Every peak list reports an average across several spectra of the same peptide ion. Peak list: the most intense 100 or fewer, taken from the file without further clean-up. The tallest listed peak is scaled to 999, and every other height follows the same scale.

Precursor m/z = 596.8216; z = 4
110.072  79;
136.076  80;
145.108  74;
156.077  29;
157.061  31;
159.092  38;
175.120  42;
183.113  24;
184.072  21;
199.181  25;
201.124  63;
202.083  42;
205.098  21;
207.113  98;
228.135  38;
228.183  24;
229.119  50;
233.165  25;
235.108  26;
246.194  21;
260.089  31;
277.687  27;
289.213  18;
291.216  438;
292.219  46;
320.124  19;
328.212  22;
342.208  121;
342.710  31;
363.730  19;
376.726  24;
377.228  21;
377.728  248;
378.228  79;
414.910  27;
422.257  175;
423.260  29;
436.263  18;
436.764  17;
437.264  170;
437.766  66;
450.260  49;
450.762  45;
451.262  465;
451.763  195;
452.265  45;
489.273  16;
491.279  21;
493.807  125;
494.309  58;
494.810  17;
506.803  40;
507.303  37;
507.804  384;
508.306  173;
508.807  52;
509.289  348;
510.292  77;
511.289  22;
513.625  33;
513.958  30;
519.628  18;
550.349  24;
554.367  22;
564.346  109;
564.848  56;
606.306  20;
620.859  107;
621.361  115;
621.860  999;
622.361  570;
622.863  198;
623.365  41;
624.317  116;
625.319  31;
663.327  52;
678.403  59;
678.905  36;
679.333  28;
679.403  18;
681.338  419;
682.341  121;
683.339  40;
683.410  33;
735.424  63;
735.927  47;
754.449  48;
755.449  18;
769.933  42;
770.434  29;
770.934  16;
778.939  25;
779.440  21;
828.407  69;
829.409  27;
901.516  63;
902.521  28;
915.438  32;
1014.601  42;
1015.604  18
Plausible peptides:
1) (itraq4)-K(itraq4)HEAFLLDLNSFGDSMK(itraq4), confident
Formula: C99[13C]9H170N25[15N]3O30S | Theoretical neutral mass: 2383.2571 Da | Intensity explained: 83% | Bond coverage: 15 of 16
Interpreted peaks: 110.072 H immonium, 145.108 intact tag, 184.072 internal NS-H2O, 201.124 internal LD-CO, 202.083 internal NS, 205.098 internal FG, 207.113 internal SF-CO, 228.135 internal LN, 229.119 internal LD, 235.108 internal SF, 260.089 internal GDS, 277.687 b2++, 291.216 y1+, 292.219 y1+ M+1, 320.124 internal FGD, 342.208 b3++, 342.710 b3++ M+1, 377.728 b4++, 378.228 b4++ M+1, 414.910 b8+++, 422.257 y2+, 423.260 y2+ M+1, 451.262 b5++, 451.763 b5++ M+1, 452.265 b5++ M+2, 489.273 internal FLLD, 491.279 y3-H2O+, 507.804 b6++, 508.306 b6++ M+1, 508.807 b6++ M+2, 509.289 y3+, 510.292 y3+ M+1, 511.289 y3+ M+2, 519.628 b11+++, 554.367 b2+, 564.346 b7++, 564.848 b7++ M+1, 606.306 y4-H2O+, 621.860 b8++, 622.361 b8++ M+1, 622.863 b8++ M+2, 623.365 b8++ M+3, 624.317 y4+, 625.319 y4+ M+1, 663.327 y5-H2O+, 678.403 b9++, 678.905 b9++ M+1, 679.403 b9++ M+2, 681.338 y5+, 682.341 y5+ M+1, 683.339 y5+ M+2, 683.410 b3+, 735.424 b10++, 735.927 b10++ M+1, 754.449 b4+, 755.449 b4+ M+1, 769.933 b11-H2O++, 770.434 b11-H2O++ M+1, 770.934 b11-H2O++ M+2, 778.939 b11++, 779.440 b11++ M+1, 828.407 y6+, 829.409 y6+ M+1, 901.516 b5+, 902.521 b5+ M+1, 915.438 y7+, 1014.601 b6+, 1015.604 b6+ M+1

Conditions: Derived from Plasmodium falciparum. Fragmentation: HCD.